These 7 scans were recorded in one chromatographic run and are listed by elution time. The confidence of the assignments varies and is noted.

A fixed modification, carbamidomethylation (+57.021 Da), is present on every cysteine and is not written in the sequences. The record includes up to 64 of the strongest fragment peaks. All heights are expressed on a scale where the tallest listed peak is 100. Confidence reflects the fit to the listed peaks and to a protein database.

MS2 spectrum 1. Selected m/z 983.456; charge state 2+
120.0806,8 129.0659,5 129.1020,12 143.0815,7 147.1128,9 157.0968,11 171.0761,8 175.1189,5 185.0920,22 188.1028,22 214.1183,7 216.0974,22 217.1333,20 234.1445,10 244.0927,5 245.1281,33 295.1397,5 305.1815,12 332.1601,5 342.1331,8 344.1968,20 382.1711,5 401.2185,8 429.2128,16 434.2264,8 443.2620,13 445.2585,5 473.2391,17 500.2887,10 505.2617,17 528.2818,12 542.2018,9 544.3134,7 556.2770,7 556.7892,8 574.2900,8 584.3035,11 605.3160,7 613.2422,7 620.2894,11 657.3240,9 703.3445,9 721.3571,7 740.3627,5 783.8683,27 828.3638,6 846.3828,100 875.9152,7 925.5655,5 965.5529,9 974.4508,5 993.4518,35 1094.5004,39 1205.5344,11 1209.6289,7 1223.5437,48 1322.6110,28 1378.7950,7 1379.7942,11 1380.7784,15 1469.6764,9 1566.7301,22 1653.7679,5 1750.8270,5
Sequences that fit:
* NTPSPFVETFPEDAEASK, confident
Peak labels:
120.0806,8[imm(F)] 129.0659,5[unknown] 129.1020,12[y1-H2O] 143.0815,7[unknown] 147.1128,9[y1] 157.0968,11[int(PS-CO)] 171.0761,8[unknown] 175.1189,5[unknown] 185.0920,22[int(PS)] 188.1028,22[a2] 214.1183,7[unknown] 216.0974,22[b2] 217.1333,20[int(PF-CO)] 234.1445,10[y2] 244.0927,5[unknown] 245.1281,33[int(PF)] 295.1397,5[b3-H2O] 305.1815,12[y3] 332.1601,5[int(SPF)] 342.1331,8[unknown] 344.1968,20[int(PFV)] 382.1711,5[b4-H2O] 401.2185,8[unknown] 429.2128,16[int(PSPF)] 434.2264,8[y4] 443.2620,13[unknown] 445.2585,5[unknown] 473.2391,17[int(PFVE)] 500.2887,10[unknown] 505.2617,17[y5] 528.2818,12[int(PSPFV)] 542.2018,9[unknown] 544.3134,7[unknown] 556.2770,7[unknown] 556.7892,8[unknown] 574.2900,8[int(PFVET)] 584.3035,11[unknown] 605.3160,7[unknown] 613.2422,7[int(PEDAEA)] 620.2894,11[y6] 657.3240,9[int(PSPFVE)] 703.3445,9[unknown] 721.3571,7[int(PFVETF)] 740.3627,5[unknown] 783.8683,27[y14^2] 828.3638,6[unknown] 846.3828,100[y8] 875.9152,7[y16^2] 925.5655,5[unknown] 965.5529,9[unknown] 974.4508,5[prec-H2O^2] 993.4518,35[y9] 1094.5004,39[y10] 1205.5344,11[y11-H2O] 1209.6289,7[unknown] 1223.5437,48[y11] 1322.6110,28[y12] 1378.7950,7[unknown] 1379.7942,11[unknown] 1380.7784,15[unknown] 1469.6764,9[y13] 1566.7301,22[y14] 1653.7679,5[y15] 1750.8270,5[y16]

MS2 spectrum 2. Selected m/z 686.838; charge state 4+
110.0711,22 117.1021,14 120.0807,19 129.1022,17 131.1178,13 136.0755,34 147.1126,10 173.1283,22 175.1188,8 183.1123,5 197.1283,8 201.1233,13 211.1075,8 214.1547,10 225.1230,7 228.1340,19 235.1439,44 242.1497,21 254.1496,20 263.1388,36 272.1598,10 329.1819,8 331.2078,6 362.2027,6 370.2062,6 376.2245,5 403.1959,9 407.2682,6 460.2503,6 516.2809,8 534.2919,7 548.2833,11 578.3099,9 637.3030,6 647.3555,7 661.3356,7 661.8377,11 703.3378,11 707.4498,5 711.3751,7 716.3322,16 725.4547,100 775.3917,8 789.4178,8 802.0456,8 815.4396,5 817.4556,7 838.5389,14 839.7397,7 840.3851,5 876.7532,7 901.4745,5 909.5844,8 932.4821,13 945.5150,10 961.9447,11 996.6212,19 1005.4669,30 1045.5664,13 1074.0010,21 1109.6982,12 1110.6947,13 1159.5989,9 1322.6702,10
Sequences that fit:
* VQISAVHSEEDIDRCVEAFVEVGR, fairly confident
Peak labels:
110.0711,22[imm(H)] 117.1021,14[unknown] 120.0807,19[imm(F)] 129.1022,17[unknown] 131.1178,13[unknown] 136.0755,34[unknown] 147.1126,10[unknown] 173.1283,22[unknown] 175.1188,8[y1] 183.1123,5[unknown] 197.1283,8[unknown] 201.1233,13[unknown] 211.1075,8[b2-NH3] 214.1547,10[unknown] 225.1230,7[unknown] 228.1340,19[b2] 235.1439,44[unknown] 242.1497,21[unknown] 254.1496,20[int(ISA-H2O)] 263.1388,36[unknown] 272.1598,10[int(ISA)] 329.1819,8[unknown] 331.2078,6[y3] 362.2027,6[unknown] 370.2062,6[unknown] 376.2245,5[unknown] 403.1959,9[unknown] 407.2682,6[unknown] 460.2503,6[y4] 516.2809,8[unknown] 534.2919,7[unknown] 548.2833,11[unknown] 578.3099,9[unknown] 637.3030,6[unknown] 647.3555,7[unknown] 661.3356,7[y11^2] 661.8377,11[unknown] 703.3378,11[b13-H2O^2] 707.4498,5[unknown] 711.3751,7[unknown] 716.3322,16[y18^3] 725.4547,100[unknown] 775.3917,8[y13^2] 789.4178,8[unknown] 802.0456,8[y21^3] 815.4396,5[unknown] 817.4556,7[unknown] 838.5389,14[unknown] 839.7397,7[y22^3] 840.3851,5[unknown] 876.7532,7[unknown] 901.4745,5[unknown] 909.5844,8[unknown] 932.4821,13[unknown] 945.5150,10[unknown] 961.9447,11[y16^2] 996.6212,19[unknown] 1005.4669,30[y17^2] 1045.5664,13[unknown] 1074.0010,21[y18^2] 1109.6982,12[unknown] 1110.6947,13[unknown] 1159.5989,9[unknown] 1322.6702,10[unknown]
Probable second peptide in the scan: SIQLDGLVWGASK, charge 2, m/z 687.37; its peaks: y1 = 147.1126 | b2 = 201.1233 | b3 = 329.1819 | y4 = 362.2027 | y5 = 548.2833 | y8 = 817.4556 | y9 = 932.4821 | y10 = 1045.5664

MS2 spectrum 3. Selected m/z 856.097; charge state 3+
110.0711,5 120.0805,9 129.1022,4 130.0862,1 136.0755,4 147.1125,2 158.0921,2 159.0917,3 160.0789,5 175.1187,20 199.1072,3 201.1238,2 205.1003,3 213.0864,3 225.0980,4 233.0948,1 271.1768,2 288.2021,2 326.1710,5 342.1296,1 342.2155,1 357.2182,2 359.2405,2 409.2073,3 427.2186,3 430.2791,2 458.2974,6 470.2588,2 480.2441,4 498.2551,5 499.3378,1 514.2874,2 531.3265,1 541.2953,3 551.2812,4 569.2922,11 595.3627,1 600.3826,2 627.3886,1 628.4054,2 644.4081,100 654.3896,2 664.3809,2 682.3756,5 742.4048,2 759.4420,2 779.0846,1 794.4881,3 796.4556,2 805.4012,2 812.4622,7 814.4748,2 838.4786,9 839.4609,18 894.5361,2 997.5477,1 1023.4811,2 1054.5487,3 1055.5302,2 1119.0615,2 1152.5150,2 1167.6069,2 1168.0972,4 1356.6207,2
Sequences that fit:
* MTPEDASEDRQLWIWLHPTLK, fairly confident
Peak labels:
110.0711,5[imm(H)] 120.0805,9[unknown] 129.1022,4[y1-H2O] 130.0862,1[y1-NH3] 136.0755,4[unknown] 147.1125,2[y1] 158.0921,2[unknown] 159.0917,3[imm(W)] 160.0789,5[unknown] 175.1187,20[unknown] 199.1072,3[unknown] 201.1238,2[unknown] 205.1003,3[a2] 213.0864,3[unknown] 225.0980,4[unknown] 233.0948,1[b2] 271.1768,2[unknown] 288.2021,2[unknown] 326.1710,5[unknown] 342.1296,1[unknown] 342.2155,1[unknown] 357.2182,2[unknown] 359.2405,2[unknown] 409.2073,3[unknown] 427.2186,3[unknown] 430.2791,2[unknown] 458.2974,6[y4] 470.2588,2[unknown] 480.2441,4[unknown] 498.2551,5[unknown] 499.3378,1[unknown] 514.2874,2[unknown] 531.3265,1[unknown] 541.2953,3[unknown] 551.2812,4[unknown] 569.2922,11[unknown] 595.3627,1[y5] 600.3826,2[unknown] 627.3886,1[unknown] 628.4054,2[unknown] 644.4081,100[unknown] 654.3896,2[unknown] 664.3809,2[unknown] 682.3756,5[unknown] 742.4048,2[unknown] 759.4420,2[unknown] 779.0846,1[unknown] 794.4881,3[unknown] 796.4556,2[unknown] 805.4012,2[unknown] 812.4622,7[unknown] 814.4748,2[unknown] 838.4786,9[unknown] 839.4609,18[unknown] 894.5361,2[y7] 997.5477,1[unknown] 1023.4811,2[unknown] 1054.5487,3[y17^2] 1055.5302,2[unknown] 1119.0615,2[y18^2] 1152.5150,2[unknown] 1167.6069,2[y19^2] 1168.0972,4[unknown] 1356.6207,2[unknown]

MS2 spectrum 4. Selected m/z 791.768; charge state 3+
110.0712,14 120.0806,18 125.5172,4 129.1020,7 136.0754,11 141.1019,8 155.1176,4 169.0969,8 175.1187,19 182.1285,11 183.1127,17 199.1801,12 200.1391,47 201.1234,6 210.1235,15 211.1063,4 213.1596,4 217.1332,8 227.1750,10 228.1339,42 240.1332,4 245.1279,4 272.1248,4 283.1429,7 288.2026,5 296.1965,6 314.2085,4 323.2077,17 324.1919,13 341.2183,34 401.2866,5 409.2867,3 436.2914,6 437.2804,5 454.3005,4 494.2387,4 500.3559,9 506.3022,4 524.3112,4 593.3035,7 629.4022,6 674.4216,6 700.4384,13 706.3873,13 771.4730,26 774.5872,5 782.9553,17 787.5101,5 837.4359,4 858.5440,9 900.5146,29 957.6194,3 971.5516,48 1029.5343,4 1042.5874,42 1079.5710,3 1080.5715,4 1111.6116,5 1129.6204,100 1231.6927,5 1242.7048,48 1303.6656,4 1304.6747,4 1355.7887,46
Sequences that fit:
* NHLEVLPPEIGGCVALSVLSLR, fairly confident
Peak labels:
110.0712,14[imm(H)] 120.0806,18[unknown] 125.5172,4[unknown] 129.1020,7[unknown] 136.0754,11[unknown] 141.1019,8[unknown] 155.1176,4[unknown] 169.0969,8[unknown] 175.1187,19[y1] 182.1285,11[unknown] 183.1127,17[unknown] 199.1801,12[unknown] 200.1391,47[unknown] 201.1234,6[unknown] 210.1235,15[unknown] 211.1063,4[unknown] 213.1596,4[unknown] 217.1332,8[unknown] 227.1750,10[unknown] 228.1339,42[unknown] 240.1332,4[unknown] 245.1279,4[unknown] 272.1248,4[unknown] 283.1429,7[unknown] 288.2026,5[y2] 296.1965,6[unknown] 314.2085,4[unknown] 323.2077,17[unknown] 324.1919,13[unknown] 341.2183,34[unknown] 401.2866,5[unknown] 409.2867,3[unknown] 436.2914,6[unknown] 437.2804,5[unknown] 454.3005,4[unknown] 494.2387,4[b4] 500.3559,9[unknown] 506.3022,4[unknown] 524.3112,4[unknown] 593.3035,7[b5] 629.4022,6[unknown] 674.4216,6[y6] 700.4384,13[unknown] 706.3873,13[b6] 771.4730,26[unknown] 774.5872,5[unknown] 782.9553,17[unknown] 787.5101,5[y7] 837.4359,4[unknown] 858.5440,9[y8] 900.5146,29[unknown] 957.6194,3[y9] 971.5516,48[unknown] 1029.5343,4[b9] 1042.5874,42[unknown] 1079.5710,3[unknown] 1080.5715,4[unknown] 1111.6116,5[unknown] 1129.6204,100[unknown] 1231.6927,5[y12] 1242.7048,48[unknown] 1303.6656,4[unknown] 1304.6747,4[unknown] 1355.7887,46[unknown]
Probable second peptide in the scan: QVLLSAAEAAEVILR, charge 2, m/z 791.96; its peaks: b2 = 228.1339 | b3 = 341.2183 | y3 = 401.2866 | b4 = 454.3005 | y4 = 500.3559 | y5 = 629.4022 | y6 = 700.4384 | y7 = 771.4730 | y8 = 900.5146 | y9 = 971.5516 | y10 = 1042.5874 | y11 = 1129.6204 | y12 = 1242.7048 | y13 = 1355.7887

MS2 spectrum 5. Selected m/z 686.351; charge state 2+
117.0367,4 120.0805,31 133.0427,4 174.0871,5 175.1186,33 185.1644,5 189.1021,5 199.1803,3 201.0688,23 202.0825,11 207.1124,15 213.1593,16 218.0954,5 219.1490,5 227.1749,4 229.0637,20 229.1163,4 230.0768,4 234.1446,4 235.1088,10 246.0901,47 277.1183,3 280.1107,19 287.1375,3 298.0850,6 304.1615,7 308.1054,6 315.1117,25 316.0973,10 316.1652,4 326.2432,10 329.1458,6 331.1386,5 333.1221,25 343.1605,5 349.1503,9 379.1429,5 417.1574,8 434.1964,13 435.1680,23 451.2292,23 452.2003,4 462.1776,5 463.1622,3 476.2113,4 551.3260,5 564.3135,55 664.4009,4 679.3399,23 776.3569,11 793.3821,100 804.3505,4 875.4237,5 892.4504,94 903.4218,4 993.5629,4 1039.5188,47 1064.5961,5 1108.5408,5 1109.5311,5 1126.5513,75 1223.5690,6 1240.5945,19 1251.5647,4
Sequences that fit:
* CFASEIIGFLSK, fairly confident
Peak labels:
117.0367,4[unknown] 120.0805,31[imm(F)] 133.0427,4[a1] 174.0871,5[unknown] 175.1186,33[unknown] 185.1644,5[unknown] 189.1021,5[unknown] 199.1803,3[unknown] 201.0688,23[unknown] 202.0825,11[unknown] 207.1124,15[unknown] 213.1593,16[unknown] 218.0954,5[unknown] 219.1490,5[unknown] 227.1749,4[unknown] 229.0637,20[unknown] 229.1163,4[unknown] 230.0768,4[unknown] 234.1446,4[y2] 235.1088,10[unknown] 246.0901,47[unknown] 277.1183,3[unknown] 280.1107,19[a2] 287.1375,3[unknown] 298.0850,6[unknown] 304.1615,7[unknown] 308.1054,6[b2] 315.1117,25[unknown] 316.0973,10[unknown] 316.1652,4[unknown] 326.2432,10[unknown] 329.1458,6[unknown] 331.1386,5[unknown] 333.1221,25[unknown] 343.1605,5[unknown] 349.1503,9[unknown] 379.1429,5[b3] 417.1574,8[unknown] 434.1964,13[unknown] 435.1680,23[unknown] 451.2292,23[unknown] 452.2003,4[unknown] 462.1776,5[unknown] 463.1622,3[unknown] 476.2113,4[unknown] 551.3260,5[unknown] 564.3135,55[unknown] 664.4009,4[y6] 679.3399,23[unknown] 776.3569,11[unknown] 793.3821,100[unknown] 804.3505,4[unknown] 875.4237,5[unknown] 892.4504,94[unknown] 903.4218,4[unknown] 993.5629,4[y9] 1039.5188,47[unknown] 1064.5961,5[y10] 1108.5408,5[unknown] 1109.5311,5[unknown] 1126.5513,75[unknown] 1223.5690,6[unknown] 1240.5945,19[unknown] 1251.5647,4[unknown]

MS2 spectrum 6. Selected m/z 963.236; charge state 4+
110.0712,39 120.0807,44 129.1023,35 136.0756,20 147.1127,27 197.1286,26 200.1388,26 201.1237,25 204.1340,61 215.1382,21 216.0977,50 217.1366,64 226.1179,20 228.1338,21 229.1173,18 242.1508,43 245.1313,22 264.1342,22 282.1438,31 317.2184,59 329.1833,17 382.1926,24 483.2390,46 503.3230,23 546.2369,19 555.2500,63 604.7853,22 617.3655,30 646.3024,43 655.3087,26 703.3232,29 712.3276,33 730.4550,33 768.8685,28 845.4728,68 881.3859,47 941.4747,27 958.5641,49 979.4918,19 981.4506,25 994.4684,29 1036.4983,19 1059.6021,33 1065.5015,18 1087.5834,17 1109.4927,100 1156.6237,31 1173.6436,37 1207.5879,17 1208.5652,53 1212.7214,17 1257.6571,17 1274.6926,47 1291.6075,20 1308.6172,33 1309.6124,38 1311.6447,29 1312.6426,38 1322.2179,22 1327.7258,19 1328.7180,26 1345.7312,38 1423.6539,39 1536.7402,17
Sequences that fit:
* MIHTPDADLDVTNILQADEPTTLATNTLDLNSVLGK, confident
Peak labels:
110.0712,39[imm(H)] 120.0807,44[unknown] 129.1023,35[y1-H2O] 136.0756,20[unknown] 147.1127,27[y1] 197.1286,26[int(TL-H2O)] 200.1388,26[int(NI-CO)] 201.1237,25[int(VT)] 204.1340,61[y2] 215.1382,21[int(TL)] 216.0977,50[int(TN)] 217.1366,64[a2] 226.1179,20[unknown] 228.1338,21[int(NI)] 229.1173,18[int(DL)] 242.1508,43[int(LQ)] 245.1313,22[b2] 264.1342,22[unknown] 282.1438,31[unknown] 317.2184,59[y3] 329.1833,17[int(TNI)] 382.1926,24[b3] 483.2390,46[b4] 503.3230,23[y5] 546.2369,19[unknown] 555.2500,63[b10^2] 604.7853,22[b11^2] 617.3655,30[y6] 646.3024,43[b12-H2O^2] 655.3087,26[b12^2] 703.3232,29[b13-H2O^2] 712.3276,33[b13^2] 730.4550,33[y7] 768.8685,28[b14^2] 845.4728,68[y8] 881.3859,47[b8] 941.4747,27[unknown] 958.5641,49[y9] 979.4918,19[unknown] 981.4506,25[unknown] 994.4684,29[b9] 1036.4983,19[unknown] 1059.6021,33[y10] 1065.5015,18[unknown] 1087.5834,17[unknown] 1109.4927,100[b10] 1156.6237,31[y11-NH3] 1173.6436,37[y11] 1207.5879,17[unknown] 1208.5652,53[b11] 1212.7214,17[unknown] 1257.6571,17[y12-NH3] 1274.6926,47[y12] 1291.6075,20[b12-H2O] 1308.6172,33[unknown] 1309.6124,38[b12] 1311.6447,29[unknown] 1312.6426,38[unknown] 1322.2179,22[unknown] 1327.7258,19[y13-H2O] 1328.7180,26[y13-NH3] 1345.7312,38[y13] 1423.6539,39[b13] 1536.7402,17[b14]

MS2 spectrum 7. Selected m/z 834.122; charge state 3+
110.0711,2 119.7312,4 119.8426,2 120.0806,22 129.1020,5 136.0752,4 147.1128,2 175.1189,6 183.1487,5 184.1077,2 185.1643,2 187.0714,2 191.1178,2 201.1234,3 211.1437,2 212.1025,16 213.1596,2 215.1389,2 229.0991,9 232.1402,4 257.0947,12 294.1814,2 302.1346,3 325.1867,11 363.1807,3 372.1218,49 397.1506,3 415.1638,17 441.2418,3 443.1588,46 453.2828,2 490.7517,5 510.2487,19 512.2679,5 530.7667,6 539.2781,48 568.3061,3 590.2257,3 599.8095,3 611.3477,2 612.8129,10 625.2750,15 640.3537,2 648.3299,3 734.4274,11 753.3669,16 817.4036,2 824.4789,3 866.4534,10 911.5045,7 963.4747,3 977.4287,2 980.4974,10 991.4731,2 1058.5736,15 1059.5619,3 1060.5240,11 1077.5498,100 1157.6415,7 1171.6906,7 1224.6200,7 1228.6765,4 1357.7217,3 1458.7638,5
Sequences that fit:
* VTTQLAQADSSQVPNLIPVLMFK, tentative
Peak labels:
110.0711,2[unknown] 119.7312,4[unknown] 119.8426,2[unknown] 120.0806,22[imm(F)] 129.1020,5[y1-H2O] 136.0752,4[unknown] 147.1128,2[y1] 175.1189,6[unknown] 183.1487,5[unknown] 184.1077,2[unknown] 185.1643,2[unknown] 187.0714,2[unknown] 191.1178,2[unknown] 201.1234,3[b2] 211.1437,2[unknown] 212.1025,16[unknown] 213.1596,2[unknown] 215.1389,2[unknown] 229.0991,9[unknown] 232.1402,4[unknown] 257.0947,12[unknown] 294.1814,2[y2] 302.1346,3[unknown] 325.1867,11[unknown] 363.1807,3[unknown] 372.1218,49[unknown] 397.1506,3[unknown] 415.1638,17[unknown] 441.2418,3[unknown] 443.1588,46[unknown] 453.2828,2[unknown] 490.7517,5[unknown] 510.2487,19[unknown] 512.2679,5[unknown] 530.7667,6[unknown] 539.2781,48[unknown] 568.3061,3[unknown] 590.2257,3[unknown] 599.8095,3[unknown] 611.3477,2[unknown] 612.8129,10[unknown] 625.2750,15[unknown] 640.3537,2[unknown] 648.3299,3[unknown] 734.4274,11[y6] 753.3669,16[unknown] 817.4036,2[unknown] 824.4789,3[unknown] 866.4534,10[unknown] 911.5045,7[unknown] 963.4747,3[unknown] 977.4287,2[unknown] 980.4974,10[unknown] 991.4731,2[unknown] 1058.5736,15[unknown] 1059.5619,3[unknown] 1060.5240,11[unknown] 1077.5498,100[unknown] 1157.6415,7[unknown] 1171.6906,7[y10] 1224.6200,7[unknown] 1228.6765,4[unknown] 1357.7217,3[unknown] 1458.7638,5[unknown]

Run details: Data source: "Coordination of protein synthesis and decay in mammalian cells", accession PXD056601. The sample was sourced from Mus musculus. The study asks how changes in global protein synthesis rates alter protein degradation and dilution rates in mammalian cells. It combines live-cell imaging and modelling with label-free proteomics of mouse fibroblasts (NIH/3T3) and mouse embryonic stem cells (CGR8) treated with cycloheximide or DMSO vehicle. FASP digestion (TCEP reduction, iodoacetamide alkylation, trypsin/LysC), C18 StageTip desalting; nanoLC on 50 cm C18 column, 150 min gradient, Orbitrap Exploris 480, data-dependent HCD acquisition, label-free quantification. Enzyme used for proteolysis: trypsin. Acquisition: HCD on Orbitrap Exploris 480.